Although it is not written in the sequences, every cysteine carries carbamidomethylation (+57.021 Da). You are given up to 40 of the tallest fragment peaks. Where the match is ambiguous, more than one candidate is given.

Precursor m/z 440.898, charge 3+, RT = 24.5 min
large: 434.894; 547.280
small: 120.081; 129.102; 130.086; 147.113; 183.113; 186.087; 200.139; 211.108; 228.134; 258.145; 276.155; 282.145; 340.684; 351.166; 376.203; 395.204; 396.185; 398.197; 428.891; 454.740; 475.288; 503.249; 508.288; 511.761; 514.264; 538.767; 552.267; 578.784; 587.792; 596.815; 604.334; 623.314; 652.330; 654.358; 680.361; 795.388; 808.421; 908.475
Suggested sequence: QVANIDKFEEK
Reliability: secure, 99%
PTMs: none
Chemical formula: C58H93N15O20
Calculated monoisotopic mass: 1319.6721 Da
Intensity explained: 85%
Measured neutral mass: 1319.672 Da
Order not fixed by the main ion series: F8-E9
Matched peaks: 120.081 (Imm-F), 129.102 (y1-H2O), 130.086 (y1-NH3), 147.113 (y1), 186.087 (AN internal), 200.139 (a2), 211.108 (b2-NH3), 228.134 (b2), 258.145 (y2-H2O), 276.155 (y2), 282.145 (b3-NH3), 340.684 (y5^2), 395.204 (b4-H2O), 396.185 (b4-NH3), 398.197 (y6^2), 434.894 (precursor-H2O^3), 454.740 (y7^2), 503.249 (y8-NH3^2), 508.288 (b5-H2O), 511.761 (y8^2), 514.264 (b9-H2O^2), 538.767 (y9-NH3^2), 547.280 (y9^2), 552.267 (y4), 578.784 (b10-H2O^2), 587.792 (b10^2), 596.815 (y10^2), 623.314 (b6-H2O), 680.361 (y5), 795.388 (y6), 908.475 (y7)

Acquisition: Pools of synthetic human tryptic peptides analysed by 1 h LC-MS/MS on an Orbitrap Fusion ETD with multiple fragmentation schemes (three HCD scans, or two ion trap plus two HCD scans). The sample: run type: standard. The experiment used HCD for fragmentation. No biological sample was used; the peptides were synthesised.